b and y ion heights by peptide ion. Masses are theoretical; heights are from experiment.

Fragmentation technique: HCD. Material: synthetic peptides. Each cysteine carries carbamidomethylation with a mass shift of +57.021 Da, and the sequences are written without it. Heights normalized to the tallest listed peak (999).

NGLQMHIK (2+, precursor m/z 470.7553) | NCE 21
[147.113,248] y1
[172.072,349] b2
[260.197,180] y2
[285.156,572] b3
[328.681,28] y5^2+
[385.223,197] y6^2+
[397.256,153] y3
[413.214,92] b4
[413.734,586] y7^2+
[528.296,340] y4
[544.255,35] b5
[656.355,999] y5
[681.314,179] b6
[769.439,248] y6
[794.398,259] b7
[826.460,140] y7

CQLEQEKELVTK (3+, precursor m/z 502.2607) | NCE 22
[147.113,74] y1
[248.160,47] y2
[289.096,157] b2
[347.229,10] y3
[359.229,28] y6^2+
[402.181,46] b3
[423.750,12] y7^2+
[460.313,29] y4
[487.779,89] y8^2+
[523.235,38] b8^2+
[531.223,18] b4
[552.301,285] y9^2+
[579.777,41] b9^2+
[589.356,60] y5
[608.843,999] y10^2+
[629.311,15] b10^2+
[672.872,82] y11^2+
[679.835,33] b11^2+
[717.451,17] y6

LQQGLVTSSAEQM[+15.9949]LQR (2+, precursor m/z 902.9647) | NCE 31
[175.119,176] y1
[242.150,619] b2
[370.208,135] b3
[427.230,134] b4
[540.314,100] b5
[820.398,91] y6
[891.435,186] y7
[978.467,231] y8
[1065.499,449] y9
[1166.547,999] y10
[1265.615,654] y11
[1378.699,178] y12
[1435.721,341] y13
[1563.780,136] y14

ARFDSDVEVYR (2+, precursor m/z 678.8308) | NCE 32
[175.119,780] y1
[228.146,230] b2
[333.184,8] y5^2+
[338.182,162] y2
[346.654,20] b6^2+
[375.214,42] b3
[396.188,30] b7^2+
[437.251,470] y3
[460.709,60] b8^2+
[490.241,637] b4
[510.243,17] b9^2+
[565.262,12] y9^2+
[566.293,151] y4
[577.273,37] b5
[591.775,6] b10^2+
[643.312,74] y10^2+
[665.362,999] y5
[692.300,951] b6
[780.389,120] y6
[791.368,176] b7
[867.421,550] y7
[920.411,598] b8
[982.448,248] y8
[1019.479,245] b9
[1129.516,439] y9
[1182.543,121] b10

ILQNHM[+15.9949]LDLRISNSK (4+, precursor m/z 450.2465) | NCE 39
[147.113,300] y1
[227.175,48] b2
[234.145,197] y2
[348.188,37] y3
[409.248,999] y7^2+
[435.220,69] y4
[466.762,18] y8^2+
[523.304,18] y9^2+
[548.304,111] y5
[596.821,20] y10^2+
[665.351,40] y11^2+
[704.405,20] y6
[786.402,13] y13^2+
[817.489,188] y7
[932.516,100] y8
[1045.600,80] y9

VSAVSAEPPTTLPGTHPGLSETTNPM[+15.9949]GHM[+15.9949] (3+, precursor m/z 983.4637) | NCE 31
[187.108,144] b2
[258.145,549] b3
[303.112,224] y2
[357.213,168] b4
[360.134,154] y3
[410.160,100] y7^2+
[515.282,152] b6
[604.222,454] y5
[644.325,134] b7
[702.300,124] y13^2+
[718.265,144] y6
[898.391,231] y17^2+
[954.933,113] y18^2+
[1005.456,103] y19^2+
[1153.033,999] y22^2+
[1296.589,117] y25^2+
[1403.593,247] y13
[1795.774,154] y17

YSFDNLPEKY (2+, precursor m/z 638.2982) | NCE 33
[182.081,93] y1
[251.103,376] b2
[310.176,586] y2
[398.171,6] b3
[439.219,71] y3
[513.198,51] b4
[536.271,999] y4
[547.761,2] b9^2+
[556.767,2] y9^2+
[627.241,27] b5
[649.356,87] y5
[740.325,42] b6
[763.398,93] y6
[837.378,3] b7
[878.425,135] y7
[966.420,5] b8
[1025.494,221] y8
[1094.515,24] b9
[1112.526,217] y9

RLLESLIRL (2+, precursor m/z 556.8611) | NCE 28
[132.102,96] y1
[356.721,54] b6^2+
[383.277,49] b3
[401.287,41] y3
[491.314,999] b8^2+
[512.319,399] b4
[599.351,122] b5
[601.403,470] y5
[712.435,506] b6
[730.446,125] y6
[825.519,359] b7
[843.530,229] y7
[956.614,319] y8

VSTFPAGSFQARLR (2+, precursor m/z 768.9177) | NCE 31
[175.119,449] y1
[187.108,64] b2
[288.155,175] b3
[288.203,107] y2
[435.224,44] b4
[467.764,38] y8^2+
[551.809,999] y10^2+
[625.344,447] y11^2+
[643.400,42] y5
[675.867,293] y12^2+
[719.383,254] y13^2+
[934.522,148] y8
[1005.559,158] y9
[1102.612,799] y10
[1249.632,62] b12